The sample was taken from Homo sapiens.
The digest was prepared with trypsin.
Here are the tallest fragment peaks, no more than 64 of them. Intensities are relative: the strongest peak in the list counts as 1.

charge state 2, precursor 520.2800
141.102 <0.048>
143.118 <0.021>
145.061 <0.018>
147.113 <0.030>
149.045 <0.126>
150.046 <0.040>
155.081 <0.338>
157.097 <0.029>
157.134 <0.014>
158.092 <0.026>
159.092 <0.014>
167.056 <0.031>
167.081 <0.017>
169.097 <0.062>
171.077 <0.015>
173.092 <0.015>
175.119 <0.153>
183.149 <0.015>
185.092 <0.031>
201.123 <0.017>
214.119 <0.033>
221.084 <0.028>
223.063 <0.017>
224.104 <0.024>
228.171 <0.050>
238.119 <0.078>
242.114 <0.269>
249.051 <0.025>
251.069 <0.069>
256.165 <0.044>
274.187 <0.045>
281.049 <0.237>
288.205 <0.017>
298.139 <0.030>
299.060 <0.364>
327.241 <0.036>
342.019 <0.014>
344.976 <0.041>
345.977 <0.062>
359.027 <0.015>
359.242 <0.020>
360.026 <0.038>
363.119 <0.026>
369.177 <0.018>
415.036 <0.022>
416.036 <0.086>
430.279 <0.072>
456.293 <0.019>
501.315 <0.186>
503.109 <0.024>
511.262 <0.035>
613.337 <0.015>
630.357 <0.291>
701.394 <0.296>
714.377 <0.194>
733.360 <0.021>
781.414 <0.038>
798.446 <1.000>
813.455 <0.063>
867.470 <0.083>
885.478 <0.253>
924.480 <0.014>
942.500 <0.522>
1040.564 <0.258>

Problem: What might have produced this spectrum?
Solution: PGSPAEAAALR
Confidence: 99%

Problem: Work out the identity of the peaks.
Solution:
141.102 → PA-CO internal
145.061 → GS internal
155.081 → b2
157.097 → SP-CO internal
158.092 → y1-NH3
167.081 → SP-H2O internal
169.097 → PA internal
175.119 → y1
185.092 → SP internal
214.119 → a3
224.104 → b3-H2O
242.114 → b3
256.165 → AAL internal
288.205 → y2
298.139 → PAE internal
359.242 → y3
369.177 → PAEA internal
430.279 → y4
501.315 → y5
630.357 → y6
701.394 → y7
781.414 → y8-NH3
798.446 → y8
867.470 → y9-H2O
885.478 → y9
942.500 → y10